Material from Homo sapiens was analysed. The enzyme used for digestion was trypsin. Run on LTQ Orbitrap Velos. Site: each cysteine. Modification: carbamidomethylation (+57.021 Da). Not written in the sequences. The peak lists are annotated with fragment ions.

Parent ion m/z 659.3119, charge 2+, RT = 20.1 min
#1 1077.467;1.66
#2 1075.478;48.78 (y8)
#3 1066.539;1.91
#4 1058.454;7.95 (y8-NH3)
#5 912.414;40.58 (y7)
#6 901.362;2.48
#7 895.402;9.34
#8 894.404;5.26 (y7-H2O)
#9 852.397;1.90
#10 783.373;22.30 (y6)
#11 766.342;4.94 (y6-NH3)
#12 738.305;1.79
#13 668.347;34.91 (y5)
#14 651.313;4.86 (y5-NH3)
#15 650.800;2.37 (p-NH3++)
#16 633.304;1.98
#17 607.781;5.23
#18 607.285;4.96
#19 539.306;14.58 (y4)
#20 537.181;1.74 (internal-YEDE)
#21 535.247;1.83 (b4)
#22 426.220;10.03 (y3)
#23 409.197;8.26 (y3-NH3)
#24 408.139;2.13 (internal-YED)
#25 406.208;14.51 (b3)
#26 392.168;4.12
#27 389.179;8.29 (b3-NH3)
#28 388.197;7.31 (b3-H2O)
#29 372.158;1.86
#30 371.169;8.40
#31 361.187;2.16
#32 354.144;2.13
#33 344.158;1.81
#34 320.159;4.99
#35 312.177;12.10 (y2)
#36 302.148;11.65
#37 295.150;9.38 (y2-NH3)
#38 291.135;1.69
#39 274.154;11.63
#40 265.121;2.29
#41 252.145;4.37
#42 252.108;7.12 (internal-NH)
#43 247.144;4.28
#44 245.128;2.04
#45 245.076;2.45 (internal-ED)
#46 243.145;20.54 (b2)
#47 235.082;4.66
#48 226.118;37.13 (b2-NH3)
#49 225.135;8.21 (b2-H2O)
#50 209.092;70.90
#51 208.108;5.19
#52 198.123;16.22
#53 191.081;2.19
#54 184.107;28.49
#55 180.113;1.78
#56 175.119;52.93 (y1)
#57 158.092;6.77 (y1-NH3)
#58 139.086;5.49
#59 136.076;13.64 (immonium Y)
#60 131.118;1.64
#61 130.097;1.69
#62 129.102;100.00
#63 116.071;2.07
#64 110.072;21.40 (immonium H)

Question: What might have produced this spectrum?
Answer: NKYEDEINHR (confident, 99%)